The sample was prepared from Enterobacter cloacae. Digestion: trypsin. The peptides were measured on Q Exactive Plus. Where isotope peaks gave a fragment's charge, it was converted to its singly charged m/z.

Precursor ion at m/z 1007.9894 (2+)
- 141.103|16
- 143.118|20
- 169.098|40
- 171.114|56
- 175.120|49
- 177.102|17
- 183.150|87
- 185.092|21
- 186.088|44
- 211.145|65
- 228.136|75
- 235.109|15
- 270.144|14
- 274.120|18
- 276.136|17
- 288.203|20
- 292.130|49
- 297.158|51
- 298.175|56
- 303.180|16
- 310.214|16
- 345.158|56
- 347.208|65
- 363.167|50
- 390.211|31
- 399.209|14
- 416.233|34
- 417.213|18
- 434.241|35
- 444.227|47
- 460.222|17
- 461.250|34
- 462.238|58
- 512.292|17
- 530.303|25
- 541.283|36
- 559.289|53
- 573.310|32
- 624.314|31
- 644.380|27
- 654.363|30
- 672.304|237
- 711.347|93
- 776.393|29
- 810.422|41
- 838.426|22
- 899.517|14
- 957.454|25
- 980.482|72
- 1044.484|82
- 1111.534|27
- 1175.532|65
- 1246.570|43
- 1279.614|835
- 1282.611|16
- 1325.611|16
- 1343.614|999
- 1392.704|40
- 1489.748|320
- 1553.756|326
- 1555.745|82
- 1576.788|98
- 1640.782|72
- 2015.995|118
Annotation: y(1) +R at 175.120, y(3) +GA at 303.180, y(4) +S at 390.211, y(5) +A at 461.250, y(6) +Y at 624.314, y(7) +S at 711.347, y(8) +V at 810.422, y(9) +M(ox) at 957.454, y(10) +S at 1044.484, y(11) +M at 1175.532, y(12) +A at 1246.570, y(13) +P at 1343.614, y(13)^2 at 672.304, y(15) +PI at 1553.756, y(16) +S at 1640.782, b(2) +VA at 171.114, b(3) +G at 228.136, b(5) +FS at 462.238, b(6) +P at 559.289, y(10)-64 at 980.482, y(11)-64 at 1111.534, y(13)-64 at 1279.614, y(13)-18 at 1325.611, y(14)-64 at 1392.704, y(15)-64 at 1489.748, y(16)-64 at 1576.788, b(5)-18 at 444.227, b(6)-18 at 541.283, b(7)-18 at 654.363, a(2) at 143.118, a(5) at 434.241, int. PA-28 at 141.103, int. PA at 169.098, int. PI-28 at 183.150, int. SP at 185.092, int. PI at 211.145, int. FS at 235.109, int. GFS-18 at 274.120, int. AGF at 276.136, int. GFS at 292.130, int. AGFS at 363.167
Potential peptides: {"VAGFSPIPAMSM(ox)VSYASGAR": "very strong, 99%"}
PTMs: oxidation on M12; Elemental formula: C88H139N23O27S2; Mass error: -0.5 ppm; Bond coverage: 17 of 19; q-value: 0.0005; Stretches of unproven order: V1-A2, G18-A19